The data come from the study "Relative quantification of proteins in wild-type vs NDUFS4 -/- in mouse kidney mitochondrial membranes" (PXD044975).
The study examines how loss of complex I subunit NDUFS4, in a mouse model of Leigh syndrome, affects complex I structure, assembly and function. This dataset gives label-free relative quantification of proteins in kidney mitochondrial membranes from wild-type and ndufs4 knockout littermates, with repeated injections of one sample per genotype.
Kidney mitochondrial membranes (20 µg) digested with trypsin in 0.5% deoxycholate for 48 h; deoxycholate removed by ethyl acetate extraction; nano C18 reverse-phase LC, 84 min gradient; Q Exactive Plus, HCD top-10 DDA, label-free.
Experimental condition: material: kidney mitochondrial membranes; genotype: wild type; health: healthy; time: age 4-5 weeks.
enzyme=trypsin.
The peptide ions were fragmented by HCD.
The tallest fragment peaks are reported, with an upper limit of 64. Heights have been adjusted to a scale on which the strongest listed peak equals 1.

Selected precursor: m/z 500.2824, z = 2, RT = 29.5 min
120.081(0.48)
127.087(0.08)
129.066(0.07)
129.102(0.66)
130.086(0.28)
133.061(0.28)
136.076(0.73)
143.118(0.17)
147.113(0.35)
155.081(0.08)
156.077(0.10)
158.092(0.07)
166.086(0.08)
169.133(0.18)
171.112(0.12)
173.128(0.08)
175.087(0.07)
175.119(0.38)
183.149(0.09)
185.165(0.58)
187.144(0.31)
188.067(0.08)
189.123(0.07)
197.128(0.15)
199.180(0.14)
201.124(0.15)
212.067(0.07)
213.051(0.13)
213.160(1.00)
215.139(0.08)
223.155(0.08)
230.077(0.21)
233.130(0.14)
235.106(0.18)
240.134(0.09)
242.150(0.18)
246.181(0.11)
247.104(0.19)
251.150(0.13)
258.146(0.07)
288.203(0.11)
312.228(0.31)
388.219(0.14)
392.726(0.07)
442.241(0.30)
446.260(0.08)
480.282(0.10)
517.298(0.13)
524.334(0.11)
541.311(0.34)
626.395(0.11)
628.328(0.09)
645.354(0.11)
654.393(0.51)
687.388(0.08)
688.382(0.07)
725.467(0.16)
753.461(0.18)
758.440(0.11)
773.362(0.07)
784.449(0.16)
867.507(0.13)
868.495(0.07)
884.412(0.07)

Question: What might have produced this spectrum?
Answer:
  GRLDVLVNN [firm]

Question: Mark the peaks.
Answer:
* 133.061 = y1
* 230.077 = y2-NH3
* 247.104 = y2
* 442.241 = b4
* 541.311 = b5
* 626.395 = a6
* 654.393 = b6
* 725.467 = a7
* 753.461 = b7
* 867.507 = b8

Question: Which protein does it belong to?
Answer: Dehydrogenase/reductase SDR family member 1 (Dhrs1, Q99L04), residues 84 to 92.

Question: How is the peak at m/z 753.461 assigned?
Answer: That peak, m/z 753.461, is b7: the first 7 residues (GRLDVLV), charge 1+.

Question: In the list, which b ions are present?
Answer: b4, b5, b6, b7 and b8.